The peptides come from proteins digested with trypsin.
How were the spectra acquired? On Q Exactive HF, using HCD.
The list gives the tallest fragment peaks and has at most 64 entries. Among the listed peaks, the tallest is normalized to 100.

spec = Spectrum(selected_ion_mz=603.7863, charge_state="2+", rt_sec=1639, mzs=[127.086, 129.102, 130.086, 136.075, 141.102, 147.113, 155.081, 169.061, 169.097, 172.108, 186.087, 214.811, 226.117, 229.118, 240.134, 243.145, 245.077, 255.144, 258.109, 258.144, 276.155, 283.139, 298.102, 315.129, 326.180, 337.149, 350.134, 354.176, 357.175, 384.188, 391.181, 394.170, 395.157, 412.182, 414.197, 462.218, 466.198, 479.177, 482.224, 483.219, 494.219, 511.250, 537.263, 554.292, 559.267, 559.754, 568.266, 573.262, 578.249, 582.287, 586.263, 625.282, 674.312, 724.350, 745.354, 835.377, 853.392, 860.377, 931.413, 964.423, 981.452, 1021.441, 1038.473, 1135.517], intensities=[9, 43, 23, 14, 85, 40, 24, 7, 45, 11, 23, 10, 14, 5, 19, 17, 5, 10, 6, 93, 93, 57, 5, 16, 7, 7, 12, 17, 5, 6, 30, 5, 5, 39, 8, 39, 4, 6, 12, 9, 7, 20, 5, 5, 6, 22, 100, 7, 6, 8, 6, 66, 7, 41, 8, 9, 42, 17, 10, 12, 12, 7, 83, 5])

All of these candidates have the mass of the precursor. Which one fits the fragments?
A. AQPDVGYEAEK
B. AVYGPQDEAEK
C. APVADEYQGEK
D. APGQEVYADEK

D.

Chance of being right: 0.99
Fragment ions: 147.113 [y1+]; 276.155 [y2+]; 391.181 [y3+]; 462.218 [y4+]; 625.282 [y5+]; 724.350 [y6+]; 853.392 [y7+]; 981.452 [y8+]; 1038.473 [y9+]; 1135.517 [y10+]; 568.266 [y10++]; 169.097 [b2+]; 226.117 [b3+]; 354.176 [b4+]; 483.219 [b5+]; 582.287 [b6+]; 745.354 [b7+]; 931.413 [b9+]; 129.102 [y1-H2O+]; 130.086 [y1-NH3+]; 258.144 [y2-H2O+]; 835.377 [y7-H2O+]; 964.423 [y8-NH3+]; 482.224 [y8-H2O++]; 1021.441 [y9-NH3+]; 559.754 [y10-NH3++]; 337.149 [b4-NH3+]; 141.102 [a2+]; 326.180 [a4+]; 554.292 [a6+]; 127.086 [int PG-CO]; 155.081 [int PG]; 186.087 [int GQ]; 229.118 [int EV]; 245.077 [int DE]; 258.109 [int QE]; 283.139 [int PGQ]; 315.129 [int GQE]; 350.134 [int YAD]; 357.175 [int QEV]; 412.182 [int PGQE]; 414.197 [int GQEV]; 479.177 [int YADE]; 511.250 [int PGQEV]; 674.312 [int PGQEVY]; 136.075 [imm Y]